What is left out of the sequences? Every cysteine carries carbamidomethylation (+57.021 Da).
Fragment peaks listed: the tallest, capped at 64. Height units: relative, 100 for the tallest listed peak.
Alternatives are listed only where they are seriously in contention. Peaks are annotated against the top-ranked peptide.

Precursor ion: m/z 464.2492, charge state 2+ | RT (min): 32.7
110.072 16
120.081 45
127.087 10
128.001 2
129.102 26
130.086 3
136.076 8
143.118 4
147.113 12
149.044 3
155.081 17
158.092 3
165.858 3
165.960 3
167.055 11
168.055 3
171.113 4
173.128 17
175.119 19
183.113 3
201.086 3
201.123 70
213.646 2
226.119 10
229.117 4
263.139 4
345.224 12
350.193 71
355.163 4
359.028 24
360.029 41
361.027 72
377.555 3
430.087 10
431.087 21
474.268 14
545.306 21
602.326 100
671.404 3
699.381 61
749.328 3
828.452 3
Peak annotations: 602.326 [y6] | 350.193 [y7++] | 201.123 [a2] | 699.381 [y7] | 545.306 [y5] | 175.119 [y1] | 155.081 [internal PG] | 474.268 [y4] | 345.224 [y3] | 127.087 [internal PG-CO] | 226.119 [internal PGA] | 229.117 [b2] | 171.113 [internal AV] | 355.163 [internal PGAE] | 143.118 [internal AV-CO] | 158.092 [y1-NH3] | 201.086 [internal AE]
Likeliest peptide: DLPGAEAVR
Conf.: near certain
Mods: none | Elemental formula: C39H66N12O14 | Calculated mass: 926.4821 Da | Precursor mass error: +1.8 ppm | Explained intensity: 55% | Bonds covered: 6 of 8 | Species: Bacillus amyloliquefaciens | Order not shown by the fragments: D1-L2, A7-V8

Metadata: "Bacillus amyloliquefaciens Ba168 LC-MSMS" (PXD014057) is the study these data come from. Material from Bacillus amyloliquefaciens was analysed. Sample conditions: strain: Ba168 (CGMCC 6462); material: culture supernatant proteins; medium: inorganic nitrogen medium (glucose, ammonium sulfate); time: 72 h; extract: ammonium sulfate precipitate, tryptic digest. Peptides were generated by digestion with trypsin. For these measurements the instrument was Q Exactive.